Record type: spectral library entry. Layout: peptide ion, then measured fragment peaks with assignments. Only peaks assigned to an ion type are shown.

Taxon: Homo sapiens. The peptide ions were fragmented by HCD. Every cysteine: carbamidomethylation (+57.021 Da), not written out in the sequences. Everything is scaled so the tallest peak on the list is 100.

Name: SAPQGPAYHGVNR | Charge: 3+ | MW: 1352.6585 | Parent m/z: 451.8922
110.072   25.4 (H immonium)
127.087   3.9 (int. GP-28)
131.082   41.2 (a2)
136.076   10.0 (Y immonium)
141.103   2.1 (int. AP-28)
155.081   4.9 (int. GP)
159.077   12.3 (b2)
169.098   3.3 (int. AP)
175.119   12.5 (y1)
198.124   15.3 (int. PQ-28)
226.119   37.3 (int. PQ)
272.135   4.0 (y2-17)
283.142   8.9 (y5-17^2)
289.162   4.3 (y2)
291.659   27.9 (y5^2)
354.181   2.2 (int. APQG)
373.191   10.2 (y6^2)
388.232   4.8 (y3)
389.184   2.9 (int. GPAY)
399.205   100.0 (y11^3)
408.711   3.9 (y7^2)
445.252   81.8 (y4)
457.237   26.6 (y8^2)
485.747   82.1 (y9^2)
526.245   3.6 (int. PAYHG)
541.266   75.4 (y10-17^2)
549.776   10.4 (y10^2)
582.314   54.2 (y5)
598.306   27.6 (y11^2)
614.298   10.6 (int. PQGPAY)
745.379   21.4 (y6)
816.411   10.8 (y7)
913.474   11.6 (y8)
970.494   29.3 (y9)
P(correct): 99%

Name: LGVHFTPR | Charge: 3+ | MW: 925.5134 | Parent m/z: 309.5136
110.073   64.2 (H immonium)
120.083   8.2 (F immonium)
129.104   19.8 (int. GV-28)
143.120   1.6 (a2)
157.099   3.0 (int. GV)
158.094   2.6 (y1-17)
171.115   1.9 (b2)
175.121   12.3 (y1)
209.142   1.7 (int. VH-28)
237.138   7.1 (int. VH)
255.148   14.6 (y2-17)
257.143   9.3 (int. HF-28)
272.175   20.0 (y2)
285.138   13.7 (int. HF)
294.160   25.5 (int. GVH)
320.176   3.3 (y5-18^2)
329.180   61.2 (y5^2)
355.213   1.9 (y3-18)
373.224   30.7 (y3)
378.716   1.4 (y6^2)
386.186   3.5 (int. HFT)
398.220   1.6 (y7-18^2)
407.227   20.6 (y7^2)
441.232   3.0 (int. GVHF)
502.284   15.5 (y4-18)
520.294   100.0 (y4)
640.333   1.7 (y5-17)
657.355   28.0 (y5)
P(correct): 99%

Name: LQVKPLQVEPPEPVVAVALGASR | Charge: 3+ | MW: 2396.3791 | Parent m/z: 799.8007
169.133   5.4 (int. PV-28)
175.119   1.4 (y1)
195.113   3.8 (int. PP)
197.128   5.8 (int. PV)
199.108   2.1 (int. EP-28)
225.123   1.6 (b2-17)
227.102   6.8 (int. EP)
228.170   3.3 (int. VK)
242.150   12.7 (b2)
296.197   3.9 (int. PVV)
306.145   1.6 (int. EPP-18)
324.155   17.5 (int. EPP)
333.188   1.7 (y3)
339.203   7.1 (int. PLQ)
341.218   6.0 (b3)
367.234   3.3 (int. PVVA)
390.209   8.3 (y4)
404.259   2.2 (b7^2)
438.270   4.0 (int. PLQV)
503.294   6.4 (y5)
520.315   3.9 (y11^2)
537.341   1.4 (int. PVVAVA)
566.367   4.1 (b5)
574.330   13.0 (y6)
619.344   2.7 (int. PPEPVV)
633.365   2.6 (y13^2)
673.398   11.6 (y7)
679.447   2.2 (b6)
681.890   100.0 (y14^2)
744.435   18.3 (y8)
807.507   6.7 (b7)
843.504   16.6 (y9)
906.578   4.9 (b8)
942.573   3.1 (y10)
1017.610   2.1 (b9-18)
1018.594   3.1 (b9-17)
1035.619   28.4 (b9)
1039.625   33.0 (y11)
1150.653   1.3 (y12-18)
1168.670   4.1 (y12)
1265.721   13.3 (y13)
1358.766   4.8 (b12)
1362.773   13.8 (y14)
P(correct): 99%

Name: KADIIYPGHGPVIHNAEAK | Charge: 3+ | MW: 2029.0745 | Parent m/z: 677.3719
110.072   64.4 (H immonium)
129.103   100.0 (y1-18)
130.087   20.8 (y1-17)
136.077   20.4 (Y immonium)
147.114   37.3 (y1)
200.140   11.0 (b2)
201.124   22.6 (y2-17)
218.152   43.6 (y2)
300.156   12.3 (int. ADI)
315.167   34.9 (b3)
329.184   7.2 (y3-18)
400.257   10.2 (a4)
428.253   28.0 (b4)
489.773   8.8 (y9^2)
498.270   24.4 (b9^2)
518.289   11.5 (y10^2)
526.782   31.3 (b10^2)
532.278   11.2 (y5)
586.816   25.9 (y11^2)
663.852   69.0 (y13^2)
669.337   35.0 (y6)
671.362   22.1 (parent-18^3)
704.400   22.9 (b6)
745.384   26.4 (y14^2)
782.416   12.0 (y7)
801.934   7.6 (y15^2)
802.434   9.2 (y15^2 iso1)
858.477   44.2 (b8)
907.481   11.3 (y17-17^2)
951.503   11.0 (y18^2)
952.010   18.5 (y18^2 iso1)
978.538   48.0 (y9)
1035.565   65.6 (y10)
1229.654   8.2 (y12)
1326.693   24.0 (y13)
P(correct): 99%